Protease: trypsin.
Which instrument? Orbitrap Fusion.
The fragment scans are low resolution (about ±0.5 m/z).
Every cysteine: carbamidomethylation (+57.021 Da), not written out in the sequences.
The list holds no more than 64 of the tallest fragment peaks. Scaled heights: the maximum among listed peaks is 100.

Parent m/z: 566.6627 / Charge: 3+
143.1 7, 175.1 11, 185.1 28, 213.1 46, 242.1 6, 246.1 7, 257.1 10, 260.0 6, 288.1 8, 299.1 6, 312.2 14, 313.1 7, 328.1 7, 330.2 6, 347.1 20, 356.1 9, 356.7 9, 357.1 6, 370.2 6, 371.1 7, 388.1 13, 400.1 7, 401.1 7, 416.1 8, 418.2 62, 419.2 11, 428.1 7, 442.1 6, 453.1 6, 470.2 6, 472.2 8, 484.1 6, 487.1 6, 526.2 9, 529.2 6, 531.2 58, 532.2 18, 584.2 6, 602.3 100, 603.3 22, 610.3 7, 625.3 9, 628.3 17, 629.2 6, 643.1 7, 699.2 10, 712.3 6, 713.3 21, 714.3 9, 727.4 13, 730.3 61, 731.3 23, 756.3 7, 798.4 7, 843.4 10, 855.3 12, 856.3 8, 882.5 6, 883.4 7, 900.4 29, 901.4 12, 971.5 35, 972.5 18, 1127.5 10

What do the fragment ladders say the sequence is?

Given a precursor m/z of 566.6627 and a charge of 3+, the neutral mass equals 1696.966 Da.

We read the y series from the C-terminus, starting from water plus a proton (19.018):
y1 175.1: +156.1 = R
y2 246.1: +71.0 = A
y3 347.1: +101.0 = T
y4 418.2: +71.1 = A
y5 531.2: +113.0 = L/I
y6 602.3: +71.1 = A
y7 730.3: +128.0 = K/Q
y8 843.4: +113.1 = L/I
y9 900.4: +57.0 = G
y10 971.5: +71.1 = A
y(n) 1127.5: +156.0 = a gap that fits R, or G + V (order open)
Gap from the last y ion to MH+: 570.5 = an unresolved gap

b series, N-terminal residue first, counted from a proton (1.007):
b2 213.1: +212.1 = a gap that fits D + P, or L/I + V (order open)
b3 312.2: +99.1 = V
b(n) 727.4: +415.2 = an unresolved gap
b(n) 798.4: +71.0 = A
b(n) 855.3: +56.9 = G

Across the two ladders, b 312.2 to the complement of y 1127.5: 259.3 = a gap that fits C(+57.02) + V, or K/Q + M (order open)

So far the sequence reads [212.1]V[259.3][156.0]AGL(K/Q)ALATAR, with masses in place of the unread parts. L = Leu or Ile.

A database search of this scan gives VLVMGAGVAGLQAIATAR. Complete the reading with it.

VL weighs 212.152, for the gap of 212.1.
MGA weighs 259.099, for the gap of 259.3.
GV weighs 156.090, for the gap of 156.0.
The whole peptide comes to 1696.966 Da, against 1696.966 measured.

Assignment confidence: confident
Peak annotations:
- y1, 175.1
- y2, 246.1
- y3, 347.1
- y4, 418.2
- y5, 531.2
- y6, 602.3
- y7, 730.3
- y8, 843.4
- y9, 900.4
- y10, 971.5
- y12, 1127.5
- b2, 213.1
- b3, 312.2
- b8, 727.4
- b9, 798.4
- b10, 855.3
- b10^2, 428.1
- y3-NH3, 330.2
- y7-H2O, 712.3
- y7-NH3, 713.3
- y9-H2O, 882.5
- b7-H2O, 610.3
- a2, 185.1
- a5, 472.2
- b7 or y14^2, 628.3
- y4 M+1, 419.2
- y5 M+1, 532.2
- y6 M+1, 603.3
- y7-NH3 M+1, 714.3
- y7 M+1, 731.3
- b10 M+1, 856.3
- y9 M+1, 901.4
- y10 M+1, 972.5